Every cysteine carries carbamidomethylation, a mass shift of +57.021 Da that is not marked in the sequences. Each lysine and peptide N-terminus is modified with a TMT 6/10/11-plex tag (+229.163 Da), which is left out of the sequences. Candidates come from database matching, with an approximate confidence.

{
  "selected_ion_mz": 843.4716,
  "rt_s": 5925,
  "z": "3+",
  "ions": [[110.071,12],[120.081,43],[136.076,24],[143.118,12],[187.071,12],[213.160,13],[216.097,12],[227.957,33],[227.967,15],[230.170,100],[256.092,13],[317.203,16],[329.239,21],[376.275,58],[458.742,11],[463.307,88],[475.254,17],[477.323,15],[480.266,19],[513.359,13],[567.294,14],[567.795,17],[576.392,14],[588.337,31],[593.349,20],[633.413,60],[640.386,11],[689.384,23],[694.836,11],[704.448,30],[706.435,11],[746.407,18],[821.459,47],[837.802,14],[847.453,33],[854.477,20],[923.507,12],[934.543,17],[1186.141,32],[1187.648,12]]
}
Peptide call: SYLLDLLSSIRDGPEYTK (prob. 99%)
PTMs: only the fixed ones | Molecular formula: C109[13C]8H188N24[15N]2O35 | Explained intensity: 39% | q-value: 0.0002 | Order taken from the database: L7-D12, G13-E15
Annotation: {"imm. Y": 136.076, "whole tag": 230.170, "b1": 317.203, "y1": 376.275, "y2": 477.323, "b2": 480.266, "b3": 593.349, "y3": 640.386, "b4": 706.435, "b5": 821.459, "precursor-NH3³⁺": 837.802, "y13²⁺": 854.477, "y6": 923.507, "b6": 934.543}

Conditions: This one is from Drosophila melanogaster. Sample details: material: embryos; time: 18-24 h after egg laying; extract: anti-HA immunoprecipitation; mixed conditions: BRWD3-HA IP and Oregon-R control IP, 3 replicates each. Digestion of the proteins employed trypsin. Fragment spectra were generated by HCD and measured on Orbitrap Fusion.